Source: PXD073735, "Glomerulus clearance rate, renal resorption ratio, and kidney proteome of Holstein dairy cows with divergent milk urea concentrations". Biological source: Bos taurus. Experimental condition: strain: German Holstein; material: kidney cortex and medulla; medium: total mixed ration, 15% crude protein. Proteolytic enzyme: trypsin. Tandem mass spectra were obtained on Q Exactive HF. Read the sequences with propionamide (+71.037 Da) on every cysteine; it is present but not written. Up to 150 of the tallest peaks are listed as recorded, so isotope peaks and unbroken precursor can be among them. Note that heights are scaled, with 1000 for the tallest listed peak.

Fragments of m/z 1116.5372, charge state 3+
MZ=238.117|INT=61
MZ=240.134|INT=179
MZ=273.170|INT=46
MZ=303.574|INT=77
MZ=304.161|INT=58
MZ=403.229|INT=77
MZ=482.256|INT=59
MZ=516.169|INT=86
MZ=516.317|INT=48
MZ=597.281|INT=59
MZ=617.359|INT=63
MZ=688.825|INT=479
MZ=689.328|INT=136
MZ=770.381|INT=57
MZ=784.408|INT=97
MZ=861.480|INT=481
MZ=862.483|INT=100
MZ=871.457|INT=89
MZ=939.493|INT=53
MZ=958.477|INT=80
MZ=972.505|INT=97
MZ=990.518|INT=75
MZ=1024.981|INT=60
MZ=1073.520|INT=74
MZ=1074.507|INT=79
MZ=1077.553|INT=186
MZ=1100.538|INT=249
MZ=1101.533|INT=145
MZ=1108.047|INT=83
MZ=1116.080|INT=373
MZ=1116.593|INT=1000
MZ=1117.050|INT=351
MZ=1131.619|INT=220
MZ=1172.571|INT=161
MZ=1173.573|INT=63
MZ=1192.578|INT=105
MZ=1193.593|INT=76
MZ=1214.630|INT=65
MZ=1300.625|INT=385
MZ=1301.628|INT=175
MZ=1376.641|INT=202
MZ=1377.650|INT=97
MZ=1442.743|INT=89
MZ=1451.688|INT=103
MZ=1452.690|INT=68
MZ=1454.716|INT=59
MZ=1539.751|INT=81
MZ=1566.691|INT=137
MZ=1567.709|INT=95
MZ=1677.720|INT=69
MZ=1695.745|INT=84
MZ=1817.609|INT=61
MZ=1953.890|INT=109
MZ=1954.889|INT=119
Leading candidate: TVCIYGHLDVQPAALEDGW[+15.9949]DSEPFTLVER
P(correct): 75%
Other contenders: anything else - 25%
Precursor neutral mass: 3346.590 Da
Peak identities: 304.161 y(2); 403.229 y(3); 516.317 y(4); 617.359 y(5); 861.480 y(7); 990.518 y(8); 1077.553 y(9); 1192.578 y(10); 1451.688 y(12); 1566.691 y(13); 1695.745 y(14); 958.477 b(8); 1172.571 b(10); 1300.625 b(11); 1539.751 b(14); 770.381 b(14)^2+; 972.505 y(8)-H2O; 1376.641 y(11)-H2O; 688.825 y(11)-H2O^2+; 1677.720 y(14)-H2O; 240.134 int PAA; 482.256 int PAALE; 597.281 int PAALED; 689.328 y(11)-H2O^2+ 13C; 862.483 y(7) 13C; 1173.573 b(10) 13C; 1301.628 b(11) 13C; 1377.650 y(11)-H2O 13C; 1452.690 y(12) 13C